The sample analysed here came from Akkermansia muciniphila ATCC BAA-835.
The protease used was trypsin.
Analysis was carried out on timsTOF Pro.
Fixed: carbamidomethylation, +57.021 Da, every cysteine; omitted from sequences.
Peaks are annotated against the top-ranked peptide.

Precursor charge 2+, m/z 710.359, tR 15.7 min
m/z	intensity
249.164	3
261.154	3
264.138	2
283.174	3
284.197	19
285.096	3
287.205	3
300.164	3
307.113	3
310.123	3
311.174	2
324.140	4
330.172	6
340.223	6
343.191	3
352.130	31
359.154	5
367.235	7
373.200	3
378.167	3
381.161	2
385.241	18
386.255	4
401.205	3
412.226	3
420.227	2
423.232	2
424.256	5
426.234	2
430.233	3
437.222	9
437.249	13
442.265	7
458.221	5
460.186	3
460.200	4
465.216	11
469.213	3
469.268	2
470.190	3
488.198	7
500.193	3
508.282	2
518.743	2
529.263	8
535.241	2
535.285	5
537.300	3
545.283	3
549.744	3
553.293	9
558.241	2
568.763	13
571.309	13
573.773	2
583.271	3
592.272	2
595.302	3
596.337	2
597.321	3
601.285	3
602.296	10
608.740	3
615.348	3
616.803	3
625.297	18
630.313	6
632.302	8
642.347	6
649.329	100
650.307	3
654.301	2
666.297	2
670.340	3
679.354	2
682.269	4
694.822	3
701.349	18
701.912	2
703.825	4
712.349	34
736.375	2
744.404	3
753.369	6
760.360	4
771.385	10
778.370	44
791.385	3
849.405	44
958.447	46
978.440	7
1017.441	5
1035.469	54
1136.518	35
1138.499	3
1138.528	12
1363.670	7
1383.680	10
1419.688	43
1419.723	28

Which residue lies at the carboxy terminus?
Arginine, R.

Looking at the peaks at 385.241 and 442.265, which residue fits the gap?
A residue mass of 57.021, that of glycine (G), matches the observed gap of 57.024.

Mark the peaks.
y3	437.25
y5	649.33
y6	778.37
y7	849.41
y8	978.44
y9	1035.47
y10	1136.52
y10^2+	568.76
y11^2+	625.30
b3	284.20
b4	385.24
b5	442.27
b6	571.31
b7	642.35
b8	771.39
y3-NH3	420.23
y5-NH3	632.30
y6-H2O	760.36
b4-H2O	367.24
b5-H2O	424.26
b6-H2O	553.29
b8-H2O	753.37
precursor-H2O^2+	701.35
internal TGEA	359.15
internal DYV	378.17
internal LTGE	401.21

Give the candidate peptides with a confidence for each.
GILTGEAEPDYVR
Reliability: secure

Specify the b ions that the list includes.
b3, b4, b5, b6, b7 and b8.